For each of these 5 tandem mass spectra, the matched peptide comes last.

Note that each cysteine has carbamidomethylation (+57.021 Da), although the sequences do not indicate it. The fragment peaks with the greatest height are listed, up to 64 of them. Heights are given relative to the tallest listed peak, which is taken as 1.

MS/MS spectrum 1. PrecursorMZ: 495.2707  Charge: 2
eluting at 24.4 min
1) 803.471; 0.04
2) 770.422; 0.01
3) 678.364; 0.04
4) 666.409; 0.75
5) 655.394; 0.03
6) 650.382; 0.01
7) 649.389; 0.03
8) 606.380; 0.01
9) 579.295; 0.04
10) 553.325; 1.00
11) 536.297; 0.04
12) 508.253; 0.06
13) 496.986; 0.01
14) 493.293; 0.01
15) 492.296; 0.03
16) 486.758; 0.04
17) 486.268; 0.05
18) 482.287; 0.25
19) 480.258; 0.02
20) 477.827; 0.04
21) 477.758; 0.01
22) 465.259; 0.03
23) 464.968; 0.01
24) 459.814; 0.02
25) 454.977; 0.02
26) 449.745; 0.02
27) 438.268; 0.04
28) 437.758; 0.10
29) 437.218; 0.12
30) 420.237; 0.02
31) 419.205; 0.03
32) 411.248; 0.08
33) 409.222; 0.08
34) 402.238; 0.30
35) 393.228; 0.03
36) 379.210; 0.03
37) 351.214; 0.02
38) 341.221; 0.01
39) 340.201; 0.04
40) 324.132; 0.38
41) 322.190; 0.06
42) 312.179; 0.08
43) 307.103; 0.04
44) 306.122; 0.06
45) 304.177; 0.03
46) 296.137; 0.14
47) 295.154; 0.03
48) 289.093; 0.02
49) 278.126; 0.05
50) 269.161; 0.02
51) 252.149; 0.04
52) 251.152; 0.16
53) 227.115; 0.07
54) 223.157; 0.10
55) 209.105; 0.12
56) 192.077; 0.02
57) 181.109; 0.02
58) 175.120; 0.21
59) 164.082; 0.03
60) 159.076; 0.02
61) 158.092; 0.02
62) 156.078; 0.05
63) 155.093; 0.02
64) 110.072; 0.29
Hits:
* N(deam)AHLAAVHR	99%
Ions assigned: imm. H at 110.072 | y1-NH3 at 158.092 | a2 at 159.076 | y1 at 175.120 | int. AH-CO at 181.109 | int. AH at 209.105 | int. HL-CO at 223.157 | int. HL at 251.152 | y2-NH3 at 295.154 | a3 at 296.137 | b3-H2O at 306.122 | b3-NH3 at 307.103 | y2 at 312.179 | int. AHL at 322.190 | b3 at 324.132 | int. AAVH at 379.210 | int. AHLA at 393.228 | y7(2+) at 402.238 | a4 at 409.222 | y3 at 411.248 | b4-H2O at 419.205 | b4 at 437.218 | y8(2+) at 437.758 | y4-NH3 at 465.259 | a5 at 480.258 | y4 at 482.287 | parent-H2O(2+) at 486.268 | parent-NH3(2+) at 486.758 | b5 at 508.253 | y5-NH3 at 536.297 | y5 at 553.325 | b6 at 579.295 | y6-NH3 at 649.389 | y6 at 666.409 | b7 at 678.364 | y7 at 803.471

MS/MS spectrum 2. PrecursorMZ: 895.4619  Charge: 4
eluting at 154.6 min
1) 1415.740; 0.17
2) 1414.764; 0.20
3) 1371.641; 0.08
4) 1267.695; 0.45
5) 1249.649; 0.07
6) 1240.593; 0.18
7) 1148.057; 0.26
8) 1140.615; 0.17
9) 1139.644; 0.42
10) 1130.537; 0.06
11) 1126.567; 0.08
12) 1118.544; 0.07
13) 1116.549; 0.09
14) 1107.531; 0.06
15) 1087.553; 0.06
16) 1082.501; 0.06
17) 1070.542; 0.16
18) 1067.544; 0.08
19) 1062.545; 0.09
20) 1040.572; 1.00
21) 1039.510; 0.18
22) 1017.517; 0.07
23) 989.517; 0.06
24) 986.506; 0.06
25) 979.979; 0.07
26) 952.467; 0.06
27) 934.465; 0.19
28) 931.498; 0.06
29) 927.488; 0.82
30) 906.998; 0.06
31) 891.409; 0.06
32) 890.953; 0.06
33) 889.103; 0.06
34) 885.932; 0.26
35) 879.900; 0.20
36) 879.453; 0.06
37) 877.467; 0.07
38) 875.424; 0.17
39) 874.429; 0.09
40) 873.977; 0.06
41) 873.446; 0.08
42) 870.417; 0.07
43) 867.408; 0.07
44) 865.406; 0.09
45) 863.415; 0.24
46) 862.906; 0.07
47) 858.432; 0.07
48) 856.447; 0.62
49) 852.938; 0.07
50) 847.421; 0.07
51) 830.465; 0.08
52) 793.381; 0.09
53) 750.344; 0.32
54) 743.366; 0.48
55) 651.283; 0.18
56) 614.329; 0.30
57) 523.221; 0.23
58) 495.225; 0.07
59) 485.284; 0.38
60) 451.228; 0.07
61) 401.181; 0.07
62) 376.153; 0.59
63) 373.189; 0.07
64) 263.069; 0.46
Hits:
* QPFKGWALYCAGKAARDMLFQVLALEEPNVR	90%
Ions assigned: b3 at 373.189 | y4 at 485.284 | y5 at 614.329 | y6 at 743.366 | y7 at 856.447 | parent-H2O(4+) at 890.953 | y8 at 927.488 | b17-NH3(2+) at 952.467 | y9 at 1040.572 | y10 at 1139.644 | b20-NH3(2+) at 1148.057 | y11 at 1267.695 | y12 at 1414.764

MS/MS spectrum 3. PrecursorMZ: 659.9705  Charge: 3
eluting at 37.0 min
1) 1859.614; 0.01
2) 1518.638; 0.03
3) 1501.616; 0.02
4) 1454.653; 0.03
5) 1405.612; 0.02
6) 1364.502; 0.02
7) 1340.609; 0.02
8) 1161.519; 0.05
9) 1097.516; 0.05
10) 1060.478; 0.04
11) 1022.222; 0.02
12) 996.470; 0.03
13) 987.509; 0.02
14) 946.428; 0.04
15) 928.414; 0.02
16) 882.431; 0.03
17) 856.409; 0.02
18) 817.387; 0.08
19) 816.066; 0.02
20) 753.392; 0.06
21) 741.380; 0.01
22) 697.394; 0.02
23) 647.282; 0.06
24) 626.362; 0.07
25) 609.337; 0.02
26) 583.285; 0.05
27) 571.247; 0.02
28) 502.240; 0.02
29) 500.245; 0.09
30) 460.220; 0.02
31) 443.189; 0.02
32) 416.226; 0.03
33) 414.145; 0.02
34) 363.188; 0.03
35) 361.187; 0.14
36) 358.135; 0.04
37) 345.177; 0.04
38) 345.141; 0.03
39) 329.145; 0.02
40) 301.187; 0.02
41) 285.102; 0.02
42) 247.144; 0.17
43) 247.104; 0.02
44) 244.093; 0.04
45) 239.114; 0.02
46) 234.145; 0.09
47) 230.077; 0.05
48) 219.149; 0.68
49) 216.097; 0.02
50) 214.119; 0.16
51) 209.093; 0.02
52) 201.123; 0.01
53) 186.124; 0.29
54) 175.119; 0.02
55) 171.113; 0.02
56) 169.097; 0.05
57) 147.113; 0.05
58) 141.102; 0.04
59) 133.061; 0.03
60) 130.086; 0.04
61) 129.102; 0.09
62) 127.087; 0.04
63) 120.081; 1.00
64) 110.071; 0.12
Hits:
* FVNVNDQTNEGIM(ox)HESK	99%
Ions assigned: imm. H at 110.071 | imm. F at 120.081 | y1-H2O at 129.102 | y1-NH3 at 130.086 | y1 at 147.113 | int. GI at 171.113 | int. VN-CO at 186.124 | int. VN at 214.119 | int. TN at 216.097 | a2 at 219.149 | int. ND at 230.077 | y2 at 234.145 | int. DQ at 244.093 | b2 at 247.144 | int. M(ox)H at 285.102 | int. VND at 329.145 | int. DQT at 345.141 | y3-H2O at 345.177 | int. NDQ at 358.135 | b3 at 361.187 | y3 at 363.188 | int. M(ox)HE at 414.145 | int. NVND at 443.189 | y4 at 500.245 | y5-CH4SO at 583.285 | y5 at 647.282 | y7-CH4SO at 753.392 | b7 at 817.387 | y8-CH4SO at 882.431 | y8-H2O at 928.414 | y8 at 946.428 | y9-CH4SO at 996.470 | y9 at 1060.478 | y10-CH4SO at 1097.516 | b10 at 1161.519 | y12-CH4SO at 1340.609 | y13-CH4SO at 1454.653 | y13-NH3 at 1501.616 | y13 at 1518.638

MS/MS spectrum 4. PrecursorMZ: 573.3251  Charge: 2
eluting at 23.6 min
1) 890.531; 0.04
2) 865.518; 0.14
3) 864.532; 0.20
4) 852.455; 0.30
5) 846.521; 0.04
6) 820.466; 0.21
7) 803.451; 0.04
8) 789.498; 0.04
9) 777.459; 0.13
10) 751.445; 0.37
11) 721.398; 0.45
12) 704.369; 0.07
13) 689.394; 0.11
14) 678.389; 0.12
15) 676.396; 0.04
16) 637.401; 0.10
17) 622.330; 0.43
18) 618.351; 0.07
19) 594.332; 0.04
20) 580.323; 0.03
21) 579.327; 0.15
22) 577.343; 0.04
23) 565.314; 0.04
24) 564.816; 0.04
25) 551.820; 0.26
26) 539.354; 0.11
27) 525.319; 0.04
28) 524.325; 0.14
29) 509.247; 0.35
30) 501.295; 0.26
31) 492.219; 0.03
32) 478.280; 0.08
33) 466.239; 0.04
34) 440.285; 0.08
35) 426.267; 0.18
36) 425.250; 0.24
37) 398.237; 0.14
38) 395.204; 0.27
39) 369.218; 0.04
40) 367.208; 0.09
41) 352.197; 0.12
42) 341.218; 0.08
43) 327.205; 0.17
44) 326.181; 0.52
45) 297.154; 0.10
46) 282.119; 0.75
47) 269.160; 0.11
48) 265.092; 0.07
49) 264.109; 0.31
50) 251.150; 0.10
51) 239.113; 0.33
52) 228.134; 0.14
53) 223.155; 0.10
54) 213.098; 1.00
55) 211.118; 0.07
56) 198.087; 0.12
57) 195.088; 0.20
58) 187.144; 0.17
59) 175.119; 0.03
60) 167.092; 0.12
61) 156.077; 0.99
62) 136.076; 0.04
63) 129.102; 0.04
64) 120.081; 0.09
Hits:
* (carb)-THINIVVIGH	99%
Ions assigned: y1 at 156.077 | y2-H2O at 195.088 | y2 at 213.098 | int. HI-CO at 223.155 | int. IN at 228.134 | int. HI at 251.150 | b2-H2O at 264.109 | b2 at 282.119 | y3 at 326.181 | int. NIV at 327.205 | int. INI at 341.218 | b6-H2O(2+) at 352.197 | a3 at 367.208 | b3 at 395.204 | y4 at 425.250 | int. INIV at 440.285 | int. HINI at 478.280 | b4-NH3 at 492.219 | y9(2+) at 501.295 | b4 at 509.247 | parent-NH3(2+) at 564.816 | parent-NH3(2+) M+1 at 565.314 | a5 at 594.332 | b5 at 622.330 | y6 at 637.401 | b6-NH3 at 704.369 | b6 at 721.398 | y7 at 751.445 | b7 at 820.466 | y8 at 864.532

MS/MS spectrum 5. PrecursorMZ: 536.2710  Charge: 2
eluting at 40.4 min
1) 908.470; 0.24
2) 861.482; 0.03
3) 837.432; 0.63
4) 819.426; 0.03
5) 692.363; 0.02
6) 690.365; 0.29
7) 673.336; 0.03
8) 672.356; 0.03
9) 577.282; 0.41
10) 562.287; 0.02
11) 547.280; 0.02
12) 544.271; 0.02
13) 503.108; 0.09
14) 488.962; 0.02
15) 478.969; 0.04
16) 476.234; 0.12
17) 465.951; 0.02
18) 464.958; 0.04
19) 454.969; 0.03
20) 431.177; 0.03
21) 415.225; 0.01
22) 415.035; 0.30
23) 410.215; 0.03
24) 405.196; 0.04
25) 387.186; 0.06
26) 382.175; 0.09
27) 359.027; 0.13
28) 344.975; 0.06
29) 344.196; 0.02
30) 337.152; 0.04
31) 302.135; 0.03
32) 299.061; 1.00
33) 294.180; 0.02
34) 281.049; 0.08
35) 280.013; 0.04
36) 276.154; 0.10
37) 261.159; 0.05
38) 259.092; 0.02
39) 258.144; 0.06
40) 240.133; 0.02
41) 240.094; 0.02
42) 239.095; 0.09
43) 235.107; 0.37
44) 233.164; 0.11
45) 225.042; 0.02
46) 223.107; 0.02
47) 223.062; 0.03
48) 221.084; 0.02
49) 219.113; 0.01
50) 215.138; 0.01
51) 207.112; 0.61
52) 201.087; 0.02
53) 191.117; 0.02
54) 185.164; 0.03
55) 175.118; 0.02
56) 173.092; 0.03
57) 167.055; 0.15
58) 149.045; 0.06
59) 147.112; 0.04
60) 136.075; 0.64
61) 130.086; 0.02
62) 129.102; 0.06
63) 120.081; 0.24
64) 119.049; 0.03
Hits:
* YAFLTAEEK	99%
Ions assigned: imm. F at 120.081 | y1-H2O at 129.102 | y1-NH3 at 130.086 | imm. Y at 136.075 | y1 at 147.112 | int. TA at 173.092 | int. AF-CO at 191.117 | int. AE at 201.087 | a2 at 207.112 | int. LT at 215.138 | int. AF at 219.113 | int. FL-CO at 233.164 | b2 at 235.107 | y2-H2O at 258.144 | int. EE at 259.092 | int. FL at 261.159 | y2 at 276.154 | int. TAE at 302.135 | b3 at 382.175 | y3-H2O at 387.186 | y3 at 405.196 | y7-H2O(2+) at 410.215 | int. TAEE at 431.177 | y4 at 476.234 | y5 at 577.282 | y6-H2O at 672.356 | y6-NH3 at 673.336 | y6 at 690.365 | y7-H2O at 819.426 | y7 at 837.432 | y8 at 908.470

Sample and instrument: Sample origin: Homo sapiens. Fragmentation type: HCD.